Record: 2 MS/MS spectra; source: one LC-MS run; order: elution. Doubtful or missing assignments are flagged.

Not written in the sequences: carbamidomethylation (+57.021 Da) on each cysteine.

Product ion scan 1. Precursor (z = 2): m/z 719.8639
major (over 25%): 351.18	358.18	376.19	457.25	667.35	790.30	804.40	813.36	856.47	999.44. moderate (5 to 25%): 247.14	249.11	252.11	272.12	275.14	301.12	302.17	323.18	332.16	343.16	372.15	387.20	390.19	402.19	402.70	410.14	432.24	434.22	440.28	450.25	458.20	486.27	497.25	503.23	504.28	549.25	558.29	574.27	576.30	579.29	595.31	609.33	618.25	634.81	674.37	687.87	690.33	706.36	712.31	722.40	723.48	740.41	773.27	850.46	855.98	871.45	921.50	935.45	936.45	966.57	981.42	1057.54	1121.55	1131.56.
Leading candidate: GLFSVMHYLM[Oxidation]PK
Probability correct: 90%
Modified residues: oxidation on M10
Formula: C67H103N15O16S2
Backbone bonds with an ion: 5 of 11
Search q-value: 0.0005
Peak assignments: 667.35 (y5) | 1121.55 (y9) | 634.81 (y10²⁺) | 504.28 (b5) | 935.45 (b8) | 740.41 (y6-CH4SO) | 871.45 (y7-CH4SO) | 486.27 (b5-H2O) | 687.87 (precursor-CH4SO²⁺)

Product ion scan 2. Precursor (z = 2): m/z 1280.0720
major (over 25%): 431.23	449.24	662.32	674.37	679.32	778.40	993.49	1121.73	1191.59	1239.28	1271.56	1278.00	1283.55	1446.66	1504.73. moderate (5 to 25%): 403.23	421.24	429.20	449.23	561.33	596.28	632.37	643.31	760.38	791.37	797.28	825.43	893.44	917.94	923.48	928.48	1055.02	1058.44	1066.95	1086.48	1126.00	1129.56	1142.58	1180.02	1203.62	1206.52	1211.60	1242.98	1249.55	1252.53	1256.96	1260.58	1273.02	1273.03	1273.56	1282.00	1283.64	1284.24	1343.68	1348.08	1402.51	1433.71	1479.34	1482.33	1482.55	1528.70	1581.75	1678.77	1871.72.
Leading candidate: SITSGYASFDYEDAEYQASDLVK
Probability correct: 60%
Peak assignments: 561.33 (y5) | 632.37 (y6) | 923.48 (y8) | 1180.02 (y21²⁺) | 662.32 (b7-H2O) | 1271.56 (precursor-NH3²⁺)

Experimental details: Sample organism: Arabidopsis thaliana. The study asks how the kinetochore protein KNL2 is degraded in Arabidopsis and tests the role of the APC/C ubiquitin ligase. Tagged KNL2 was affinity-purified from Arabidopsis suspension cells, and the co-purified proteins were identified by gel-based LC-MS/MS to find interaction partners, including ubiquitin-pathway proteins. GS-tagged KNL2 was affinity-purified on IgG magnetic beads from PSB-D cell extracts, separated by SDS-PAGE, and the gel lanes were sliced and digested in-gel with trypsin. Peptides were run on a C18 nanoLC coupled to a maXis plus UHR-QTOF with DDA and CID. Sample details: extract: IgG bead affinity purification, in-gel tryptic digest. The protein sample was treated with trypsin for digestion. Acquisition was done on maXis.